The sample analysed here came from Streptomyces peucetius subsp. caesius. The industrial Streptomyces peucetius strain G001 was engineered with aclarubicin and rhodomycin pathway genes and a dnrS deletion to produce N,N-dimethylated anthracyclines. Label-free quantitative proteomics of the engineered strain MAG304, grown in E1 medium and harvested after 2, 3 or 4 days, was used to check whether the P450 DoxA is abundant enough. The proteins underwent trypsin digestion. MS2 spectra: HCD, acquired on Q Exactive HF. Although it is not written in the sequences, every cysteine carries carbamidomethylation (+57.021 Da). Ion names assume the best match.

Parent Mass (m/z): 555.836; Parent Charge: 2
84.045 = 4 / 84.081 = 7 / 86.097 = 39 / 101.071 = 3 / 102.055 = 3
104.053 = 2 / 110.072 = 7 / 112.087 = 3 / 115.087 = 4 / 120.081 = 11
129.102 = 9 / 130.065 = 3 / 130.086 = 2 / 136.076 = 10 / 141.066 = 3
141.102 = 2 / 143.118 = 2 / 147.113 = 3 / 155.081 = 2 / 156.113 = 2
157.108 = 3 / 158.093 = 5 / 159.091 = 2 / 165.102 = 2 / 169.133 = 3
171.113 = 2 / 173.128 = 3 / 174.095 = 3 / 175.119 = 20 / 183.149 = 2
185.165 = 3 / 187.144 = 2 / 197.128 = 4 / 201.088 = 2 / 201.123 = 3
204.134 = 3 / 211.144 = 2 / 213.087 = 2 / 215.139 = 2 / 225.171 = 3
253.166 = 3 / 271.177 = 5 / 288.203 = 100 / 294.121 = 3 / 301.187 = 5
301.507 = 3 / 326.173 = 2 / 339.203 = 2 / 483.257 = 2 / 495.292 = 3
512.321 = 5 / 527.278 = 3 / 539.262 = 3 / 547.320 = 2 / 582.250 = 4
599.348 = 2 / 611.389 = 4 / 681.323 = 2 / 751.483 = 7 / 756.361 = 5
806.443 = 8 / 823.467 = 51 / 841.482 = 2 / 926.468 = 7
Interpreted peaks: {"imm(E-H2O)": 84.045, "imm(L/I)": 86.097, "imm(E)": 102.055, "imm(R-NH3)": 112.087, "y1-H2O": 157.108, "y1-NH3": 158.093, "int(VP-CO)": 169.133, "y1": 175.119, "int(VP)": 197.128, "int(PD)": 213.087, "b2-NH3": 253.166, "y2-NH3": 271.177, "y2": 288.203, "int(EVP)": 326.173, "y4-NH3": 483.257, "b4-NH3": 495.292, "b4": 512.321, "p-NH3++": 547.320, "y5": 599.348, "b5": 611.389, "b7-NH3": 806.443, "b7": 823.467, "y7": 841.482}
Top candidate: RLLEVPDLR
Conf.: confident
Calculated mass: 1109.6557 Da | Matched intensity: 65% | Bonds covered: 5 of 8 | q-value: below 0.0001